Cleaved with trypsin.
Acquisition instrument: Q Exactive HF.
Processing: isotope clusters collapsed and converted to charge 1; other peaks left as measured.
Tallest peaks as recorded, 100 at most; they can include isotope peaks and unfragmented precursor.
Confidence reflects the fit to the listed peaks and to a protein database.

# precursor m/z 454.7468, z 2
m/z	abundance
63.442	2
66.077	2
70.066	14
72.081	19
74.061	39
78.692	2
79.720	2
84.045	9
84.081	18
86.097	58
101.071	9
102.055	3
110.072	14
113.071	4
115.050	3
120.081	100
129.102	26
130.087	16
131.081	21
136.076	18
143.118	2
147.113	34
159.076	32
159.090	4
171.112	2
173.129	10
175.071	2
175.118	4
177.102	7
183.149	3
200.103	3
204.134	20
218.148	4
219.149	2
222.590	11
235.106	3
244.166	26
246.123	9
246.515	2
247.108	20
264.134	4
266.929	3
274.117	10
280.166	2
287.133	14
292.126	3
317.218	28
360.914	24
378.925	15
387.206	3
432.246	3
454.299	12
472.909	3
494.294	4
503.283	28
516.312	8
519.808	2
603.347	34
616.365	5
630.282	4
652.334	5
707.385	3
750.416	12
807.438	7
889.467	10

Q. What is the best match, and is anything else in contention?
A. TGFSAQIGK 99%

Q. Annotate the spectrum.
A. 147.113 -> y1 | 204.134 -> y2 | 317.218 -> y3 | 516.312 -> y5 | 603.347 -> y6 | 750.416 -> y7 | 807.438 -> y8 | 159.076 -> b2 | 129.102 -> y1-H2O | 130.087 -> y1-NH3 | 74.061 -> a1 | 131.081 -> a2 | 143.118 -> internal IG-CO | 171.112 -> internal IG | 200.103 -> internal AQ | 235.106 -> internal FS | 287.133 -> internal SAQ | 84.045 -> imm(Q-NH3) | 84.081 -> imm(K-NH3) | 86.097 -> imm(L/I) | 101.071 -> imm(Q) | 120.081 -> imm(F)

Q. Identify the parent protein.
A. Translation initiation factor IF2/IF5 domain-containing protein (BJF96_g7250, A0AA44WDA5), residues 305 to 313 (not unique: other genes encoding it, 1).

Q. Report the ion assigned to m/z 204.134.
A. The peak at m/z 204.134 is the ion y2, which here means the last 2 residues (GK), charge 1+.

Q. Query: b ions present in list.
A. b2.